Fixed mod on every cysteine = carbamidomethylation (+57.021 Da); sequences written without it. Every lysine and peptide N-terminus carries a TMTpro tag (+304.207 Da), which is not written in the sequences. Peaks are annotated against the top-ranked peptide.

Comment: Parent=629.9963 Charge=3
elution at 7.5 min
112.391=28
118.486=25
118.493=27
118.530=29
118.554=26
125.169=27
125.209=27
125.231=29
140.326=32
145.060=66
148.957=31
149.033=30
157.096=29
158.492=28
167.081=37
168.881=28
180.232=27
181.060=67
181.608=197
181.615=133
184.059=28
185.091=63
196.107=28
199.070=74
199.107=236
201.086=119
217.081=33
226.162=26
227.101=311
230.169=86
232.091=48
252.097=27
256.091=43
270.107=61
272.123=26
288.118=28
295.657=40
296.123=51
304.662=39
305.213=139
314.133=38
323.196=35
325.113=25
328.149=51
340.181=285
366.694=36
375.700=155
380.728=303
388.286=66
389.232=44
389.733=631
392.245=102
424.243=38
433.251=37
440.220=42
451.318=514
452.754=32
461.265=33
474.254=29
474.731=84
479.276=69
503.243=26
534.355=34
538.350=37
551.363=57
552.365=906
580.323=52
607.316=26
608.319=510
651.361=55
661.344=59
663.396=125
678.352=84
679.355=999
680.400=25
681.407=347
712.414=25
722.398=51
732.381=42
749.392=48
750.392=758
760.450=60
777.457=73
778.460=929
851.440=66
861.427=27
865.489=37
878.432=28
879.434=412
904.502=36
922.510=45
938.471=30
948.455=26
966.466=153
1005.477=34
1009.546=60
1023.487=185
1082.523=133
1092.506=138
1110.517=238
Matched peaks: 679.355 is b4; 778.460 is y4; 552.365 is y2; 750.392 is b5; 389.733 is y4^2; 451.318 is y1; 608.319 is b3; 879.434 is b6; 681.407 is y3; 227.101 is internal-PE; 380.728 is y4-18^2; 1110.517 is b9; 199.107 is internal-PE-28; 1023.487 is b8; 966.466 is b7; 305.213 is intact tag; 1092.506 is b9-18; 1082.523 is a9; 663.396 is y3-18; 201.086 is internal-EA; 392.245 is b1; 199.070 is internal-SE-18; 479.276 is b2; 851.440 is a6; 145.060 is internal-SG; 185.091 is internal-SP; 270.107 is internal-SEA-18; 760.450 is y4-18; 1009.546 is y7; 661.344 is b4-18; 651.361 is a4; 580.323 is a3; 296.123 is internal-SPE-18; 722.398 is a5; 328.149 is internal-PET; 232.091 is internal-SGS; 922.510 is y6; 732.381 is b5-18; 424.243 is y5-18^2; 314.133 is internal-SPE; 865.489 is y5; 433.251 is y5^2; 167.081 is internal-SP-18; 904.502 is y6-18; 534.355 is y2-18; 1005.477 is b8-18; 217.081 is internal-SE; 461.265 is b2-18; 452.754 is y6-18^2; 938.471 is a7; 157.096 is internal-SP-28; 288.118 is internal-SEA; 861.427 is b6-18; 948.455 is b7-18; 226.162 is y1^2; 272.123 is internal-EAA
Shortlist:
  SSEAAESGSPETK (confident)
Mods: only the fixed ones | Calculated mass: 1886.9718 Da | Precursor error: -2.5 ppm | Matched intensity: 81% | Backbone bonds with an ion: 12 of 12 | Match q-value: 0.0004 | Taxon: Homo sapiens | Precursor neutral mass: 1886.967 Da | Cleavage: one end was not made by the enzyme | Order taken from the database: none

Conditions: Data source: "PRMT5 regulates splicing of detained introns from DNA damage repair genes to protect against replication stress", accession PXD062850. Sample organism: Homo sapiens. Conditions of this sample: material: Merkel cell carcinoma cells. Digestion protease: trypsin. Peptides were fragmented with HCD and the spectra were recorded on Orbitrap Eclipse.